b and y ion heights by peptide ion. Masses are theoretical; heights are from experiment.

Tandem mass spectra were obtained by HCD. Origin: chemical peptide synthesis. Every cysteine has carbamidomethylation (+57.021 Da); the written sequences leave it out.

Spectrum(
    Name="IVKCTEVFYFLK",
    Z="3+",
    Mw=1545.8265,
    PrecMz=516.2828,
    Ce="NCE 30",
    mz_values=np.array([147.113,213.160,260.197,359.202,366.191,407.265,501.285,570.329,570.792,602.333,667.844,717.378,717.397,731.376,816.465,830.444,945.508,1046.556,1206.586]),
    intensity_values=np.array([29,18,34,13,9,38,4,48,10,4,40,100,100,37,35,10,3,4,17]),
    label=["y1","b2","y2","y5(2+)","b6(2+)","y3","b4","y4","b9(2+)","b5","y10(2+)","y11(2+)","y5","b6","y6","b7","y7","y8","y9"]
)

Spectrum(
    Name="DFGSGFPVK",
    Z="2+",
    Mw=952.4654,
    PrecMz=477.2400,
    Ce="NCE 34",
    mz_values=np.array([147.113,246.181,263.103,317.682,320.124,343.234,407.156,419.727,464.178,490.302,547.324,611.246,634.356,691.377,838.446]),
    intensity_values=np.array([22,6,20,1,6,96,1,1,1,6,13,1,17,100,1]),
    label=["y1","y2","b2","y6(2+)","b3","y3","b4","y8(2+)","b5","y4","y5","b6","y6","y7","y8"]
)

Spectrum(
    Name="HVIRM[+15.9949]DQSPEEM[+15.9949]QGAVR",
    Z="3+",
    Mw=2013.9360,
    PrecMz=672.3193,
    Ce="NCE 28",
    mz_values=np.array([175.119,237.135,384.695,402.246,448.724,492.240,516.743,530.305,540.766,560.259,605.288,669.809,677.340,743.327,806.383,807.356,833.370,889.912,896.441,935.425,939.446,983.473,1032.478,1247.568]),
    intensity_values=np.array([17,52,35,9,31,76,99,6,5,9,8,18,13,9,17,13,15,100,8,6,42,39,46,6]),
    label=["y1","b2","b6(2+)","y4","b7(2+)","b8(2+)","y9(2+)","y5","b9(2+)","y10(2+)","b10(2+)","b11(2+)","y6","b12(2+)","y7","b13(2+)","y14(2+)","y15(2+)","b7","y8","y16(2+)","b8","y9","y11"]
)

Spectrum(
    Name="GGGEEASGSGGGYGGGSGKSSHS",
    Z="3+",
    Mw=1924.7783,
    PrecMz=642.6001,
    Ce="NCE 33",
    mz_values=np.array([106.050,115.050,172.072,243.109,301.114,301.648,330.141,345.164,373.675,417.173,430.157,430.696,501.194,512.228,540.739,569.250,588.226,597.760,602.289,641.276,645.247,669.787,689.321,713.303,732.279,746.343,748.822,803.364,813.343,860.386,877.864,903.344,906.375,1023.449,1080.470,1137.492,1194.513,1281.545,1338.567]),
    intensity_values=np.array([1,11,20,22,35,1,11,1,4,15,17,19,12,12,13,19,6,45,13,31,2,76,9,100,1,12,63,19,24,54,2,2,1,10,8,6,7,1,1]),
    label=["y1","b2","b3","y2","b4","y6(2+)","y3","y7(2+)","y8(2+)","y4","b5","y10(2+)","b6","y11(2+)","y12(2+)","y13(2+)","b7","y14(2+)","y6","y15(2+)","b8","y16(2+)","y7","y17(2+)","b9","y8","y18(2+)","y9","y19(2+)","y10","y20(2+)","b12","y21(2+)","y11","y12","y13","y14","y15","y16"]
)

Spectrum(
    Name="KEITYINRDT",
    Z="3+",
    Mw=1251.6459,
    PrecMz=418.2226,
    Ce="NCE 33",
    mz_values=np.array([120.066,235.092,258.145,309.664,371.229,391.194,391.196,472.277,505.237,618.321,635.340,781.384]),
    intensity_values=np.array([11,1,10,2,12,7,7,16,100,33,22,3]),
    label=["y1","y2","b2","y5(2+)","b3","y3","y6(2+)","b4","y4","y5","b5","y6"]
)

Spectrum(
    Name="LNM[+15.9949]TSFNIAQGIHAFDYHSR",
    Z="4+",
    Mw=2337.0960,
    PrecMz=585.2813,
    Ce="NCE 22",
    mz_values=np.array([228.134,262.151,281.640,375.170,399.210,401.528,412.688,444.214,448.206,467.893,476.217,505.588,516.736,543.602,562.273,563.249,573.278,592.625,601.789,621.636,655.318,665.818,677.300,701.337,704.330,710.318,742.345,757.875,757.879,814.900,824.361,824.369,888.434,888.922,895.406,931.950,937.445]),
    intensity_values=np.array([14,1,20,6,1,2,11,6,2,17,3,9,6,9,3,7,5,10,26,7,13,47,2,100,24,4,4,20,20,10,29,29,3,7,1,2,3]),
    label=["b2","y2","y4(2+)","b3","y3","y10(3+)","y6(2+)","y11(3+)","y7(2+)","y12(3+)","b4","y13(3+)","y8(2+)","y14(3+)","y4","b5","y9(2+)","y15(3+)","y10(2+)","y16(3+)","y17(3+)","y11(2+)","y5","y12(2+)","y18(3+)","b6","y19(3+)","b14(2+)","y13(2+)","y14(2+)","b7","y6","y15(2+)","b16(2+)","y7","y16(2+)","b8"]
)

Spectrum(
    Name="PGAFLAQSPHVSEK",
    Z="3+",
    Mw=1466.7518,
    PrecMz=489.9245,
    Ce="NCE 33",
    mz_values=np.array([147.113,155.081,226.119,300.161,348.687,363.187,373.187,456.233,462.256,486.271,491.751,503.759,548.293,557.308,599.315,621.828,657.346,685.367,685.857,696.367,783.400,911.458,982.495,1095.579]),
    intensity_values=np.array([69,90,100,14,37,45,65,19,33,63,20,17,34,46,39,13,19,12,15,97,77,35,77,26]),
    label=["y1","b2","b3","y5(2+)","y6(2+)","y3","b4","y8(2+)","y4","b5","y9(2+)","b10(2+)","y10(2+)","b6","y5","y11(2+)","y12(2+)","b7","y13(2+)","y6","y7","y8","y9","y10"]
)

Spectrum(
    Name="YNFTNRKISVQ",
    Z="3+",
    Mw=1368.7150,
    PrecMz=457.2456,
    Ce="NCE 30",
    mz_values=np.array([147.076,278.114,333.177,462.738,473.277,519.280,546.812,562.796,603.833,945.548]),
    intensity_values=np.array([100,51,15,12,21,7,70,8,88,11]),
    label=["y1","b2","y3","b7(2+)","y8(2+)","b8(2+)","y9(2+)","b9(2+)","y10(2+)","y8"]
)

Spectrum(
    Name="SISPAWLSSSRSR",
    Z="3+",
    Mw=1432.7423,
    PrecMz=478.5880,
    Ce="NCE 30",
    mz_values=np.array([175.119,201.123,262.151,288.155,340.178,396.720,489.759,525.278,573.804,617.320,673.862,679.348,792.432,978.512]),
    intensity_values=np.array([3,16,1,3,2,4,13,17,40,100,1,3,1,1]),
    label=["y1","b2","y2","b3","y6(2+)","y7(2+)","y8(2+)","y9(2+)","y10(2+)","y11(2+)","y12(2+)","y6","y7","y8"]
)